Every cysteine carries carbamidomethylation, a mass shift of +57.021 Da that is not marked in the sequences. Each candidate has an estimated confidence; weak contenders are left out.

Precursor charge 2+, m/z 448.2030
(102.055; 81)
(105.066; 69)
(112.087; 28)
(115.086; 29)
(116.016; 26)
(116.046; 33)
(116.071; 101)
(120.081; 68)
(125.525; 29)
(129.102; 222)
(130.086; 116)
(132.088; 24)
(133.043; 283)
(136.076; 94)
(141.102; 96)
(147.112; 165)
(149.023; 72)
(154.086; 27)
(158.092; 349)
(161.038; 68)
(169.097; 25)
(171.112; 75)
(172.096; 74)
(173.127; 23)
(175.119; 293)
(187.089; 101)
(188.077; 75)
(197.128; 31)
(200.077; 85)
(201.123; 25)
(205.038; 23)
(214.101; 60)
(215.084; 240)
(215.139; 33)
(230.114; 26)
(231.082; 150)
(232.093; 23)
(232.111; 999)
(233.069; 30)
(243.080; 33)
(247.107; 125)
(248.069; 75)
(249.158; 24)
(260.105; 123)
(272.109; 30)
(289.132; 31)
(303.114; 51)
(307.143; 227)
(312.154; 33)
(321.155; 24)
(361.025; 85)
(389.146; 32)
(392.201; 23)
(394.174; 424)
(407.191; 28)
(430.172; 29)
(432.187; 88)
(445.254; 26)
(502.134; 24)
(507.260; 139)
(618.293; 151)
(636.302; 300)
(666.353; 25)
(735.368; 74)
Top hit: CVEISCK
Match confidence: very strong
Other contenders: nothing close
Chemical formula: C35H62N10O13S2
Theoretical neutral mass: 894.3939 Da
Precursor mass error: -2.8 ppm
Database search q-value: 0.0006
Protein's organism: Homo sapiens
Observed mass: 894.391 Da
What each peak is:
* 102.055 = immonium E
* 129.102 = y1-H2O
* 130.086 = y1-NH3
* 133.043 = a1
* 147.112 = y1
* 173.127 = int. IS-CO
* 201.123 = int. IS
* 232.111 = a2
* 248.069 = int. SC
* 260.105 = b2
* 289.132 = y2-H2O
* 307.143 = y2
* 389.146 = b3
* 394.174 = y3
* 507.260 = y4
* 618.293 = y5-H2O
* 636.302 = y5
* 735.368 = y6

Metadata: Species in the dataset: Mycobacterium tuberculosis and Homo sapiens. Sample conditions: material: blood plasma; extract: FASP tryptic digest. Proteins were proteolysed with trypsin. These are HCD spectra acquired on Q Exactive.